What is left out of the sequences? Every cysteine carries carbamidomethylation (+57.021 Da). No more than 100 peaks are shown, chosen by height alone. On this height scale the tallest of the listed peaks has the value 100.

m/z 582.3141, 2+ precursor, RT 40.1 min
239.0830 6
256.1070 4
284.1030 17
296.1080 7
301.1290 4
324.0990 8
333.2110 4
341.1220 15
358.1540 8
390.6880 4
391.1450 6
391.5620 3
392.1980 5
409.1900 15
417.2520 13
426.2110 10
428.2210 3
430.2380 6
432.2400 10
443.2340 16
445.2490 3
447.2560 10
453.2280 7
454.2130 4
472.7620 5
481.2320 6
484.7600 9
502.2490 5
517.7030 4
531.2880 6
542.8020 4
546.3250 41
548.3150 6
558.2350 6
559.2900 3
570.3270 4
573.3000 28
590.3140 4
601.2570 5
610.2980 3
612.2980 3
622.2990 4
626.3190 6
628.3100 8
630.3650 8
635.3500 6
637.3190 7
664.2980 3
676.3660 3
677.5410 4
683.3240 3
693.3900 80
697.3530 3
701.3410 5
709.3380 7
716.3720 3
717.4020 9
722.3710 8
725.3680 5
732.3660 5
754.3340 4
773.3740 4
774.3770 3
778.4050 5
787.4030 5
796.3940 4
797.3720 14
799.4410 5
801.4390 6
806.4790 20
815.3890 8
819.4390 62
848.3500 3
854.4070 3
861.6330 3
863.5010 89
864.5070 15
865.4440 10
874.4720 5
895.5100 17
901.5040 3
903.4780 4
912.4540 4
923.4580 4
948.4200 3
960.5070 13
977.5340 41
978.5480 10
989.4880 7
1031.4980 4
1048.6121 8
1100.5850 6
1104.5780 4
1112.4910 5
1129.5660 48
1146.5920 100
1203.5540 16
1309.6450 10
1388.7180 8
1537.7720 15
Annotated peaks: y3 = 333.21; y4 = 447.26; y5 = 546.33; y6 = 693.39; y7 = 806.48; y8 = 863.50; y9 = 977.53; b2 = 301.13; b3 = 358.15; y4-NH3 = 430.24; y6-NH3 = 676.37; y9-NH3 = 960.51; b2-NH3 = 284.10; b3-NH3 = 341.12; b4-H2O = 453.23; b4-NH3 = 454.21; precursor-H2O(2+) = 573.30; GLFV internal = 417.25; y8 iso1 = 864.51
Likeliest peptide: WNGLFVNVSK
How sure: 99%
Modifications: none
Calculated mass: 1162.6135 Da
Error: +0.1 ppm
Matched intensity: 38%
Cleavages seen: 7 of 9
Taxon: Flavobacterium johnsoniae
Observed mass: 1162.614 Da
Order not shown by the fragments: V8-K10

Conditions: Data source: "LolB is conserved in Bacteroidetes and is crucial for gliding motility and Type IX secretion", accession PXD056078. Sample origin: Flavobacterium johnsoniae. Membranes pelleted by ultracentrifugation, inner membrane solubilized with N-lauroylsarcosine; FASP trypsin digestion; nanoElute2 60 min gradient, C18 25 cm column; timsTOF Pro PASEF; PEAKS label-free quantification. Proteins were subjected to digestion with trypsin. Data were collected on timsTOF Pro.